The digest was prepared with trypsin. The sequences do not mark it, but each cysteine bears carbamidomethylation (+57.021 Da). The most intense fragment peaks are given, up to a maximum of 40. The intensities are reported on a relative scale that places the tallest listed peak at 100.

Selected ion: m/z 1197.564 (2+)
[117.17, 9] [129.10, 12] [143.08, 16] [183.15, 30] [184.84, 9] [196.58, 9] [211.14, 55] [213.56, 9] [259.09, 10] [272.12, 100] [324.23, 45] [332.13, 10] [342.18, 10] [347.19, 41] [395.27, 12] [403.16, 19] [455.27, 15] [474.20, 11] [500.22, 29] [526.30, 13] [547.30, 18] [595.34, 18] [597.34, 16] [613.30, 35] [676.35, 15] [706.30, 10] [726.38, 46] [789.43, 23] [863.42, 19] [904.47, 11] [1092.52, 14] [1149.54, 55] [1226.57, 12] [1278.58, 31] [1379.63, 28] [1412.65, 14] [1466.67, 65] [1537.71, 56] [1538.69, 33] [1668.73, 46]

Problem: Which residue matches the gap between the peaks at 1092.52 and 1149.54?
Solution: For a gap of 57.02, the match is glycine (G), with residue mass 57.02.

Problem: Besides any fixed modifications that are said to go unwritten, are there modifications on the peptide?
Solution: No.

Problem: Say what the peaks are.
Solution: 129.10: y1-H2O, 143.08: b2, 183.15: int. PI-CO, 211.14: int. PI, 272.12: b3, 324.23: int. PII, 332.13: int. AEM, 342.18: int. MPI, 347.19: y3, 403.16: b4, 455.27: int. MPII, 500.22: b5, 526.30: int. PIIMA, 547.30: y5, 613.30: b6, 676.35: y6, 726.38: b7, 789.43: y7, 904.47: y8, 1092.52: y10, 1149.54: y11, 1278.58: y12, 1379.63: y13, 1466.67: y14, 1537.71: y15, 1668.73: y16

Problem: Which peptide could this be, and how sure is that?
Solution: AAEMPIIMASTEGGMDIETVAEK (high)

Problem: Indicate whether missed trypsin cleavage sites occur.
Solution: Zero missed sites.

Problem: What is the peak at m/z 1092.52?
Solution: m/z 1092.52 is labelled y10, which refers to the last 10 residues (GMDIETVAEK), charge 1+.

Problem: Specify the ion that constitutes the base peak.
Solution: m/z 272.12 is b3: the first 3 residues (AAE), charge 1+.

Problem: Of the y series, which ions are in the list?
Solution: y3, y5, y6, y7, y8, y10, y11, y12, y13, y14, y15 and y16.